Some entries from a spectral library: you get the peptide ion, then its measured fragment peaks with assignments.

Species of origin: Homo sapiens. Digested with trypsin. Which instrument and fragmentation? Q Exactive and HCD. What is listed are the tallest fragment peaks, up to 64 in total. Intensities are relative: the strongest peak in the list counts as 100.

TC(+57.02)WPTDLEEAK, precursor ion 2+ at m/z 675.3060
101.071 = 14
102.055 = 7 "E immonium"
110.072 = 100
119.082 = 42
120.081 = 25
129.102 = 21 "y1-H2O+"
130.065 = 5
130.086 = 8 "y1-NH3+"
136.076 = 23
138.066 = 9
147.113 = 14 "y1+"
155.081 = 7
157.061 = 5
158.093 = 5
159.092 = 46 "W immonium"
160.076 = 19
170.060 = 6
171.076 = 5
171.113 = 5
173.129 = 6
174.088 = 7
175.119 = 36
183.149 = 5
201.123 = 6 "y2-NH3+"
202.082 = 28
212.120 = 8
215.139 = 5
218.152 = 6 "y2+"
227.049 = 11
234.091 = 13 "a2+"
243.134 = 7
257.140 = 56
260.196 = 6
261.123 = 5
262.085 = 43 "b2+"
263.139 = 17
283.140 = 12
285.134 = 48
301.150 = 20
314.135 = 9
322.187 = 17
324.145 = 7
357.151 = 6
372.169 = 5
476.232 = 5 "y4+"
556.260 = 6
589.321 = 7 "y5+"
685.306 = 5
704.346 = 5 "y6+"
724.385 = 5
749.392 = 14
756.342 = 5
793.446 = 5
878.436 = 21
902.447 = 33 "y8+"
935.459 = 23
955.448 = 12
965.431 = 7
977.501 = 9
1048.542 = 18
1064.538 = 45
1066.527 = 6
1088.528 = 10 "y9+"
1211.606 = 24
Conf.: 0.99